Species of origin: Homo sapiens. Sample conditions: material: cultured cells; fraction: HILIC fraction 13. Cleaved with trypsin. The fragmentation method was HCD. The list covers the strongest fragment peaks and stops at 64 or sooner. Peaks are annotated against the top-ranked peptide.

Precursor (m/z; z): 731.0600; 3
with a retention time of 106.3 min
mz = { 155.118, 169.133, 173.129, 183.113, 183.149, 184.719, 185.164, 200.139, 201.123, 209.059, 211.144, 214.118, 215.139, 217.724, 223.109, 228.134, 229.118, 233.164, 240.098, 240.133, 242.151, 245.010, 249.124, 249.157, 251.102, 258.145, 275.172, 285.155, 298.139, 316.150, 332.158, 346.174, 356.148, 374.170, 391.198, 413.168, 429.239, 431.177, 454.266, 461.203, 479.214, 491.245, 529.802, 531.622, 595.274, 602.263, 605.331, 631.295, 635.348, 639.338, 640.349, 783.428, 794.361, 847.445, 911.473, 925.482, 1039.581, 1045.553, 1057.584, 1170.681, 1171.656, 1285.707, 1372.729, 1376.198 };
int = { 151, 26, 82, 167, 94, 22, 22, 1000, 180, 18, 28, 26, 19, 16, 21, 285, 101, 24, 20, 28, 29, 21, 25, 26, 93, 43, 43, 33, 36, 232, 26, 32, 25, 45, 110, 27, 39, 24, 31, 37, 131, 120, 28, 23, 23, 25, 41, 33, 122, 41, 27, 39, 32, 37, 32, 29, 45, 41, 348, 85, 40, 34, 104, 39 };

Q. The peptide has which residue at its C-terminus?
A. Lysine, written K.

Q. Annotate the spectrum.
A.
* 173.13 = internal SL-CO
* 183.11 = internal SL-H2O
* 183.15 = internal LP-CO
* 200.14 = a2
* 201.12 = internal SL
* 211.14 = internal LP
* 223.11 = internal YS-CO
* 228.13 = b2
* 229.12 = internal LD
* 251.10 = internal YS
* 258.15 = y2-NH3
* 275.17 = y2
* 298.14 = internal SLD-H2O
* 316.15 = internal SLD
* 374.17 = b3-NH3
* 391.20 = b3
* 431.18 = internal DLSD
* 454.27 = internal PLDK
* 461.20 = b4-NH3
* 479.21 = internal YSLD
* 491.25 = y4
* 847.45 = y7
* 1039.58 = y9-H2O
* 1057.58 = y9
* 1170.68 = y10
* 1285.71 = y11
* 1372.73 = y12

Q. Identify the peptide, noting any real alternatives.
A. NLYSLDLSDLPLDKLSEQK, 0.90